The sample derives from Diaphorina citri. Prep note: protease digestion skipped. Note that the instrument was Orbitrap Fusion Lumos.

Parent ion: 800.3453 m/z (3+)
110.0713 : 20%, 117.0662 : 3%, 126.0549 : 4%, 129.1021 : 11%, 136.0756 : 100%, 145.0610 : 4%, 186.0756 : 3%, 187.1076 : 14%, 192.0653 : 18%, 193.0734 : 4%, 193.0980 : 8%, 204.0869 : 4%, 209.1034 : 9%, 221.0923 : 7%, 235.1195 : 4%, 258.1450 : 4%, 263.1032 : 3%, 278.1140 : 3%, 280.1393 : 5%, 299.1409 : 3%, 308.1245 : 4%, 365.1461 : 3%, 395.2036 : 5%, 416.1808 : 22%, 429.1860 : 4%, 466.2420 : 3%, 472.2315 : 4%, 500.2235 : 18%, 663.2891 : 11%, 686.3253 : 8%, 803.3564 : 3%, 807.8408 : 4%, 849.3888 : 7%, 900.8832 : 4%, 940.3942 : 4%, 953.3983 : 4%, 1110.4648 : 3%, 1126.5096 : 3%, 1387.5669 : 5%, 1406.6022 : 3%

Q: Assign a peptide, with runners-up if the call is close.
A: SGYGYAPHGGYYGGYYGYAHAPA
Reliability: 99%

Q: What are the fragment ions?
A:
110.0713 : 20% Imm-H, 117.0662 : 3% a2, 126.0549 : 4% ?, 129.1021 : 11% ?, 136.0756 : 100% Imm-Y, 145.0610 : 4% b2, 186.0756 : 3% ?, 187.1076 : 14% y2, 192.0653 : 18% ?, 193.0734 : 4% ?, 193.0980 : 8% int GY-28, 204.0869 : 4% ?, 209.1034 : 9% int AH, 221.0923 : 7% int GY, 235.1195 : 4% int PH, 258.1450 : 4% y3, 263.1032 : 3% ?, 278.1140 : 3% int GYG, 280.1393 : 5% int AHA, 299.1409 : 3% ?, 308.1245 : 4% b3, 365.1461 : 3% b4, 395.2036 : 5% y4, 416.1808 : 22% ?, 429.1860 : 4% int GYAH, 466.2420 : 3% y5, 472.2315 : 4% ?, 500.2235 : 18% ?, 663.2891 : 11% ?, 686.3253 : 8% y7, 803.3564 : 3% ?, 807.8408 : 4% ?, 849.3888 : 7% y8, 900.8832 : 4% ?, 940.3942 : 4% ?, 953.3983 : 4% ?, 1110.4648 : 3% b11, 1126.5096 : 3% ?, 1387.5669 : 5% b14, 1406.6022 : 3% ?

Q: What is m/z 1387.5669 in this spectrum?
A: The identity of the m/z 1387.5669 peak is b14: the first 14 residues (SGYGYAPHGGYYGG), charge 1+.